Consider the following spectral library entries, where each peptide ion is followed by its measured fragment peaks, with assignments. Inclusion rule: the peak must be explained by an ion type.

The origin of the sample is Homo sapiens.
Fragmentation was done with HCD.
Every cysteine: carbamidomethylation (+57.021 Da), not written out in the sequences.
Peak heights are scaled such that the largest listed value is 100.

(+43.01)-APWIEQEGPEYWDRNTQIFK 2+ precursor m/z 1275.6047
1910.892: 51 y15, 1893.863: 18 y15-NH3, 1782.835: 51 y14
1764.815: 11 y14-H2O, 1653.797: 98 y13, 1596.777: 48 y12
1579.735: 9 y12-NH3, 1370.679: 18 y10, 1267.086: 20 parent-NH3(2+)
1266.603: 10 parent-H2O(2+), 1218.583: 100 y19(2+), 1209.574: 15 y19-H2O(2+)
1207.618: 22 y9, 1077.016: 22 y17(2+), 1021.534: 11 y8
1020.470: 18 y16(2+), 906.515: 35 y7, 827.404: 10 y13(2+)
798.890: 8 y12(2+), 783.361: 23 internal PWIEQE, 654.322: 21 internal PWIEQ
526.265: 26 internal PWIE, 407.263: 11 y3, 398.181: 12 b3
397.224: 30 internal PWI, 370.186: 20 a3, 294.181: 41 y2
284.139: 92 internal PW, 258.108: 7 internal EQ, 256.145: 38 internal PW-CO
212.103: 16 b2, 159.092: 15 immonium W
Chance of being right: 99%

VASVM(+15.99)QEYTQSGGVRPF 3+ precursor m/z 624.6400
948.499: 10 y9, 924.416: 6 b8, 847.446: 24 y8
830.427: 18 y8-NH3, 829.431: 7 y8-H2O, 761.350: 17 b7
719.387: 100 y7, 632.356: 77 y6, 575.334: 27 y5
419.241: 14 y3, 415.220: 14 y8-H2O(2+), 405.145: 7 internal M(+15.99)QE
370.221: 7 internal GGVR, 339.205: 6 b4-H2O, 263.140: 17 y2
258.146: 8 b3, 240.135: 10 b3-H2O, 171.113: 18 b2
143.119: 18 a2, 136.076: 46 immonium Y, 120.082: 13 immonium F
Chance of being right: 99%